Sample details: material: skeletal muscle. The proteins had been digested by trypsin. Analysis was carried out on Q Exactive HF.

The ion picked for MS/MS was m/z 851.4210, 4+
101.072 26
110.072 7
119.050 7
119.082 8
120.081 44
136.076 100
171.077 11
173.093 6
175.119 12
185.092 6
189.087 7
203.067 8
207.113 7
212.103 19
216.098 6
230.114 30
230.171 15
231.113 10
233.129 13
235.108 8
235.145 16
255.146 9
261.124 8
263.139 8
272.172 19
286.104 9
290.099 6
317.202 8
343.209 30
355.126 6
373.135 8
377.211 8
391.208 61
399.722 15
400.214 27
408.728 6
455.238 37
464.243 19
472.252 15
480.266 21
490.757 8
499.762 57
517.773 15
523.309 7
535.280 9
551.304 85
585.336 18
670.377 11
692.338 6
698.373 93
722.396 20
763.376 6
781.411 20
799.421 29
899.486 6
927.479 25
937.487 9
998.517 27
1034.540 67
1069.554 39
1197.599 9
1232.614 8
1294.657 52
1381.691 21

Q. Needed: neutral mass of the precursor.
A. Take the m/z, subtract 1.00728, multiply what remains by 4, and you get 3401.655 Da.

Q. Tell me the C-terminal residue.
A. It is arginine (R).

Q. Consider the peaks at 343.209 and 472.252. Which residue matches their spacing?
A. The two peaks differ by 129.043; this matches glutamate (E), residue mass 129.043.

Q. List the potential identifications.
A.
  [TMT6plex]-SYAFTQAAYVATSDSTQSPYPSQHLEAPR (firm)

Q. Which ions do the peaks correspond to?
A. y1+ (175.119) | y2+ (272.172) | y3+ (343.209) | y4+ (472.252) | y5+ (585.336) | y6+ (722.396) | y8+ (937.487) | y9+ (1034.540) | y9++ (517.773) | y10+ (1197.599) | y11+ (1294.657) | y12+ (1381.691) | b1+ (317.202) | b2+ (480.266) | b3+ (551.304) | b4+ (698.373) | b5+ (799.421) | b6+ (927.479) | b7+ (998.517) | b8+ (1069.554) | b9+ (1232.614) | y2-NH3+ (255.146) | b5-H2O+ (781.411) | a3+ (523.309) | a4+ (670.377) | a6+ (899.486) | TS-H2O internal (171.077) | AT internal (173.093) | SP internal (185.092) | TS internal (189.087) | SD internal (203.067) | YA-CO internal (207.113) | TQ-H2O internal (212.103) | QS internal (216.098) | TQ internal (230.114) | PY-CO internal (233.129) | YA internal (235.108) | YV-CO internal (235.145) | PY internal (261.124) | YV internal (263.139) | SDS internal (290.099) | PSQHLE internal (692.338) | imm(Q) (101.072) | imm(H) (110.072) | imm(F) (120.081) | imm(Y) (136.076) | intact tag (230.171)

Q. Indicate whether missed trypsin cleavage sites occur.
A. No.

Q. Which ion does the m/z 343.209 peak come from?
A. Assignment for m/z 343.209: y3+, i.e. the last 3 residues (APR), charge 1+.